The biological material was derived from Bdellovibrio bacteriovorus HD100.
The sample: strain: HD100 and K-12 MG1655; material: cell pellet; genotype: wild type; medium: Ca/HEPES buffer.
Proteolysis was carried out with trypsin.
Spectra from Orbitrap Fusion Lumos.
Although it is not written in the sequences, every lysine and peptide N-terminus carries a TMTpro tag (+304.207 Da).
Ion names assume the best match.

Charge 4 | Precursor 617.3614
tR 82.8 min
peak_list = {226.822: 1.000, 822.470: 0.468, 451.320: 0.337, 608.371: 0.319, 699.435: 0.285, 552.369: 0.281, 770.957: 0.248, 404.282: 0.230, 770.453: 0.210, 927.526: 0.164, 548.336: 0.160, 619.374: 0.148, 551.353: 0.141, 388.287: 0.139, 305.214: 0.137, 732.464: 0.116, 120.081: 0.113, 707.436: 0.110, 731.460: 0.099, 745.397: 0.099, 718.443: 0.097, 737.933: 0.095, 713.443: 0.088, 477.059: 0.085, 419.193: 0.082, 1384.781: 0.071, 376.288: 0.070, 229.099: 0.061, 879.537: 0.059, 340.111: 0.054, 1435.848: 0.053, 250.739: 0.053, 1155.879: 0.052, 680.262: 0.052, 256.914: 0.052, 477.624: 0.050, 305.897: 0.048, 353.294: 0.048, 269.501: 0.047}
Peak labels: Imm-F (120.081), internal PM (229.099), intact tag (305.214), a1 (376.288), b1 (404.282), internal FGVD (419.193), y1 (451.320), internal KD (548.336), b2 (551.353), y2 (552.369), b3 (608.371), internal AKD (619.374), y3 (699.435), b4 (707.436), internal DVAK (718.443), y7 2+ (737.933), b9 2+ (770.453), b9 2+ isotope (770.957), b5 (822.470), y5 (927.526)
Plausible peptides:
- VFGVDVAKDPMFTK: 0.99
Mods: only the fixed ones
Calculated monoisotopic mass: 2465.4174 Da
Precursor error: -0.4 ppm
Matched intensity: 62%
Backbone bonds with an ion: 10 of 13
Taxon: Bdellovibrio bacteriovorus
Precursor neutral mass: 2465.416 Da